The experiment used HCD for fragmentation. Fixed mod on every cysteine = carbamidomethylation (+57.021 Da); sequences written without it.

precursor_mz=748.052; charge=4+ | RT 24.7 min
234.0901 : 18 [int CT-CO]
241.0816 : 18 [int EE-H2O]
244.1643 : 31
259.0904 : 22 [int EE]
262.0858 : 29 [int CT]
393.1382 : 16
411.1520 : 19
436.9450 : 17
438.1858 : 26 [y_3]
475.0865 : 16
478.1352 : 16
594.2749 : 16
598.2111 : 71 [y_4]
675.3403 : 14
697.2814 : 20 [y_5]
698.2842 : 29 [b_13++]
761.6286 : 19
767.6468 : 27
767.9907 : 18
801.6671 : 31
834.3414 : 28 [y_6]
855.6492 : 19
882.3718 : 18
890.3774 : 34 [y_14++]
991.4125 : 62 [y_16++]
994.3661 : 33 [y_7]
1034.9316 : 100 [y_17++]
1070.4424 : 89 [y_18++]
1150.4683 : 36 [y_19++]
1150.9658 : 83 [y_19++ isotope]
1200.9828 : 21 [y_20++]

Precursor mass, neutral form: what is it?
A neutral mass of 2988.179 Da follows from (m/z − 1.00728) × 4.

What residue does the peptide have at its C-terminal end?
Lysine, K.

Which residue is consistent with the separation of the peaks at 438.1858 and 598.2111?
The gap equals 160.0253 and corresponds to cysteine (C) with carbamidomethylation, which has a residue mass of 160.0306.

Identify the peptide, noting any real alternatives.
{"GLEECTCASSDGKDDKELCHVCCMK": 0.99}

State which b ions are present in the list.
b13.